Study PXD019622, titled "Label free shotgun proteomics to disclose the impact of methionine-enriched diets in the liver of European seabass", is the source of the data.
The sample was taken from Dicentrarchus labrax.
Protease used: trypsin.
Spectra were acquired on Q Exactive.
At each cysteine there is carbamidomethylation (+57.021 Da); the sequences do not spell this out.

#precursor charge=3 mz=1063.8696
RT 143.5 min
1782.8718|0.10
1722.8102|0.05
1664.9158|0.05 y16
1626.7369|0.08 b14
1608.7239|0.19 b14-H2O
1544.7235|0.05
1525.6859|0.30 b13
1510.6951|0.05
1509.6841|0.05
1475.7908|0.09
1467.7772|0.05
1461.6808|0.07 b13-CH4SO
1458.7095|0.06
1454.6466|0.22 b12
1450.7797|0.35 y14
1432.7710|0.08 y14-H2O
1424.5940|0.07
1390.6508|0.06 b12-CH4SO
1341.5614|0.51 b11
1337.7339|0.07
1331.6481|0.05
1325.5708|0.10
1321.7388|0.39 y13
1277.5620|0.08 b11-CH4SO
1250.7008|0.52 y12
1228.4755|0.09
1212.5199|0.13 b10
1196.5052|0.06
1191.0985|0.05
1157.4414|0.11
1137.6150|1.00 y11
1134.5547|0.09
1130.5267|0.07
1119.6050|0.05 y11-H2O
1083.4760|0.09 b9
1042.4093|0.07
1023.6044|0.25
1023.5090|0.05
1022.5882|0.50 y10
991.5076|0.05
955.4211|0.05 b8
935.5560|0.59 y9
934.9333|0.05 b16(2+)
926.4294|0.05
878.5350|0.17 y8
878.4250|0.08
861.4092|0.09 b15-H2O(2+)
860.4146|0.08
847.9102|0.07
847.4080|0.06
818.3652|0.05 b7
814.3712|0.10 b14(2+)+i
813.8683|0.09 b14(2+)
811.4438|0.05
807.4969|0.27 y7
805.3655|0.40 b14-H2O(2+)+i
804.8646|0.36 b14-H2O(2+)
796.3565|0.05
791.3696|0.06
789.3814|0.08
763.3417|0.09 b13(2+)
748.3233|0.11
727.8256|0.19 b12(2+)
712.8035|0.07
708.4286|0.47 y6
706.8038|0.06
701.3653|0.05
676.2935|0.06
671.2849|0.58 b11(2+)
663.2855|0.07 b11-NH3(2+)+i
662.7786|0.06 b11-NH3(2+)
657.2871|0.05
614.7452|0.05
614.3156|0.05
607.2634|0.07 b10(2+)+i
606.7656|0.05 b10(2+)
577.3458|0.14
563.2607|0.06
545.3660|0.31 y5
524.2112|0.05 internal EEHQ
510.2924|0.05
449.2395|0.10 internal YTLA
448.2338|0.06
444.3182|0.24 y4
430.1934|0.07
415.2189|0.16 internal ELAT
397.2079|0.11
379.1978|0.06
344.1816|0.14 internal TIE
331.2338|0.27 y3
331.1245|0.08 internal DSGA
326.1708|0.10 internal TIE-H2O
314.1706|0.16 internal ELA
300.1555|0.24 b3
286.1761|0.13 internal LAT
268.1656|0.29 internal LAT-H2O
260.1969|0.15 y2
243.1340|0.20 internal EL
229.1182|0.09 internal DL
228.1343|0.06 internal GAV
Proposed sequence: LADLM(ox)EEHQEELATIEAIDSGAVYTLALK
Assignment confidence: 0.99
Next best: none in contention
PTMs: oxidation on M5
Theoretical neutral mass: 3188.5799 Da
Precursor mass error: +2.2 ppm
Matched intensity: 77%
Bond coverage: 22 of 28
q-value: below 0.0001
Protein match: formyltetrahydrofolate dehydrogenase (aldh1l1, A0A8C4HCS5)
Organism: Dicentrarchus labrax
Measured neutral mass: 3188.587 Da
Order taken from the database: L1-D3, L4-E7, L28-K29